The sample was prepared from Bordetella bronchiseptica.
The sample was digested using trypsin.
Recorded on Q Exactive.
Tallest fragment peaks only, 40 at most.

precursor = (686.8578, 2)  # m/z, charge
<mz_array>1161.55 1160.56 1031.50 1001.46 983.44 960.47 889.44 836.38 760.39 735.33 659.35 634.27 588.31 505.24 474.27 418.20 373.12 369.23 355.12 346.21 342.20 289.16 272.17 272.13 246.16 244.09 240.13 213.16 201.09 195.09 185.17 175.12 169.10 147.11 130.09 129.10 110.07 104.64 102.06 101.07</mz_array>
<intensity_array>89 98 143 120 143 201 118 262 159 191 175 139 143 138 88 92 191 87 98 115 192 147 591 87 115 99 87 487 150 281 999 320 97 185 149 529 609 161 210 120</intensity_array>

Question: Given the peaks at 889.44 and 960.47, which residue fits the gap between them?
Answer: Delta = 71.03; match: alanine (A) (residue mass 71.04).

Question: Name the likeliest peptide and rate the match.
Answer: VIEAAETANQAQK
Conf.: 99%

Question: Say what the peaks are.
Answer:
147.11 y1
346.21 y3
474.27 y4
588.31 y5
659.35 y6
760.39 y7
889.44 y8
960.47 y9
1031.50 y10
1160.56 y11
213.16 b2
342.20 b3
129.10 y1-H2O
130.09 y1-NH3
185.17 a2
272.13 internal EAA
101.07 immonium Q
102.06 immonium E
Probably co-isolated: ENM[Oxidation]FTTESENR, charge 2, m/z 687.28; its peaks: y1 175.12, b2 244.09, y2 289.16, y3 418.20, y4 505.24, y6 735.33, y7 836.38, y8 983.44